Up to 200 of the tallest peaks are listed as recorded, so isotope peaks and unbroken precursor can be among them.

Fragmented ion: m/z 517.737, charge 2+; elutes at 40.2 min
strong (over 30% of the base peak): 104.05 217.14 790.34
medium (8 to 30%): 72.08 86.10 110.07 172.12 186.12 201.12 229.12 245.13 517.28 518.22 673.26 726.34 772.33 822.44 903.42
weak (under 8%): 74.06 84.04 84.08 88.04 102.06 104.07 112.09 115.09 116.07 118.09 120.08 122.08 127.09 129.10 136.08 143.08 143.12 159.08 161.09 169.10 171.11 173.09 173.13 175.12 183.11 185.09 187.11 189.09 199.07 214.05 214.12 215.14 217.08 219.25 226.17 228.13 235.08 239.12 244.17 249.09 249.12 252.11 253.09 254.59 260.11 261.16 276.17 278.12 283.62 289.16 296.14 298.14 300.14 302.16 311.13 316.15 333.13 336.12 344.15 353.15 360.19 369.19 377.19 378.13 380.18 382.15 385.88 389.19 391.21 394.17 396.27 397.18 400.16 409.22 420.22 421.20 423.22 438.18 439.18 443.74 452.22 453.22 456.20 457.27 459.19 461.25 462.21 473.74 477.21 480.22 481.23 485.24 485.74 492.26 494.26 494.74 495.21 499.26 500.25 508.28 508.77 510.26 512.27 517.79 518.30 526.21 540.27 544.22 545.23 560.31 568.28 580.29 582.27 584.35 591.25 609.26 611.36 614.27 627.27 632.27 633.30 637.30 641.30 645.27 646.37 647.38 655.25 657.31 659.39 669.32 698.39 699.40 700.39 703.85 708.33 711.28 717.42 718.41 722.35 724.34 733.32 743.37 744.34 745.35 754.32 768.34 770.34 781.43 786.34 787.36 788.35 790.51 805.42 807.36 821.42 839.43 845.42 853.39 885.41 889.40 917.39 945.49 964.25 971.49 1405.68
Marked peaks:
mz,ion
217.14,a(2)
104.05,imm. M
790.34,y(7)
72.08,imm. V
86.10,imm. L/I
903.42,y(8)
726.34,y(7)-CH4SO
245.13,b(2)
229.12,y(2)-H2O
772.33,y(7)-H2O
110.07,imm. H
397.18,GTHT internal
839.43,y(8)-CH4SO
118.09,y(1)
74.06,imm. T
296.14,GTH internal
632.27,y(5)
885.41,y(8)-H2O
102.06,imm. E
249.09,TM(ox) internal
917.39,b(8)
84.04,imm. E-H2O
143.12,LG-CO internal
239.12,TH internal
394.17,y(3)
614.27,y(5)-H2O
495.21,y(4)
171.11,LG internal
159.08,GT internal
733.32,y(6)
641.30,b(6)
853.39,b(8)-CH4SO
378.13,TM(ox)E internal
568.28,y(5)-CH4SO
409.22,LGTH internal
302.16,b(3)
485.74,parent-CH4SO^2+
420.22,y(8)-CH4SO^2+
540.27,b(5)
788.35,b(7)
452.22,y(8)^2+
459.19,b(8)^2+
770.34,b(7)-H2O
477.21,y(4)-H2O
512.27,a(5)
Assignment: MLGTHTM(ox)EV
How sure: very high
Elemental formula: C42H71N11O15S2
Calculated monoisotopic mass: 1033.4573 Da
Matched intensity: 56%
Bond coverage: 8 of 8
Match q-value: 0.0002
Protein's organism: Homo sapiens
Measured neutral mass: 1033.459 Da

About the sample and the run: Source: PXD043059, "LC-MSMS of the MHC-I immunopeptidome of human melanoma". The specimen is from Homo sapiens. The peptides under study were measured in the absence of a protease digestion step. Analysis was carried out on orbitrap.